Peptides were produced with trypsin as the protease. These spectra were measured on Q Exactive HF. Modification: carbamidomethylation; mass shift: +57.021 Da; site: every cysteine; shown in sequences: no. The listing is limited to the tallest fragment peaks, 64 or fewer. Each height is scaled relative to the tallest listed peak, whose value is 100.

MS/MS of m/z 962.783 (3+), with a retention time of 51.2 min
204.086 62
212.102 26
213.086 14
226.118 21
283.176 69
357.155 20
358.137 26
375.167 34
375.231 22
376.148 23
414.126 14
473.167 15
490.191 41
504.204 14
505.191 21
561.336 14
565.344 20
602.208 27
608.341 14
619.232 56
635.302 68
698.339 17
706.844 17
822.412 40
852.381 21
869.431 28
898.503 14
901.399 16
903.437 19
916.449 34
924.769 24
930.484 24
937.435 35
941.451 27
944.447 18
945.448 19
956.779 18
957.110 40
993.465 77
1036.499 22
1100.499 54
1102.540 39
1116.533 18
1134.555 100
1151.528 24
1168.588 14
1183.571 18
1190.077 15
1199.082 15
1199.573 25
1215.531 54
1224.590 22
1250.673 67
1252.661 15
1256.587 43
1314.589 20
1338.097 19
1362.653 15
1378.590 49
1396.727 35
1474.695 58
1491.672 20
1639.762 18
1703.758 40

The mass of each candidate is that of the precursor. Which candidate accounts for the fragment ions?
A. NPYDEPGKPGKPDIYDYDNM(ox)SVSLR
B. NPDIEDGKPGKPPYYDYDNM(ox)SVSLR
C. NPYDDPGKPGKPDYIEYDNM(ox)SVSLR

(A)
Count the b and y ions that match: 22 for A, 9 for B and 11 for C.

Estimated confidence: 99%
Interpreted peaks: 375.231 -> y3, 561.336 -> y5, 822.412 -> y7, 937.435 -> y8, 1100.499 -> y9, 1215.531 -> y10, 1378.590 -> y11, 1491.672 -> y12, 1703.758 -> y14, 852.381 -> y14++, 993.465 -> y17++, 1134.555 -> y20++, 1199.082 -> y21++, 1256.587 -> y22++, 1338.097 -> y23++, 924.769 -> y24+++, 212.102 -> b2, 375.167 -> b3, 490.191 -> b4, 619.232 -> b5, 901.399 -> b8, 1183.571 -> b11, 698.339 -> b13++, 1036.499 -> y9-CH4SO, 1151.528 -> y10-CH4SO, 1314.589 -> y11-CH4SO, 1639.762 -> y14-CH4SO, 1190.077 -> y21-H2O++, 1224.590 -> y22-CH4SO++, 357.155 -> b3-H2O, 358.137 -> b3-NH3, 473.167 -> b4-NH3, 602.208 -> b5-NH3, 941.451 -> p-CH4SO+++, 956.779 -> p-H2O+++, 957.110 -> p-NH3+++, 213.086 -> internal-PD, 283.176 -> internal-PGK, 376.148 -> internal-PYD, 505.191 -> internal-PYDE, 565.344 -> internal-PGKPGK, 608.341 -> internal-PGKPDI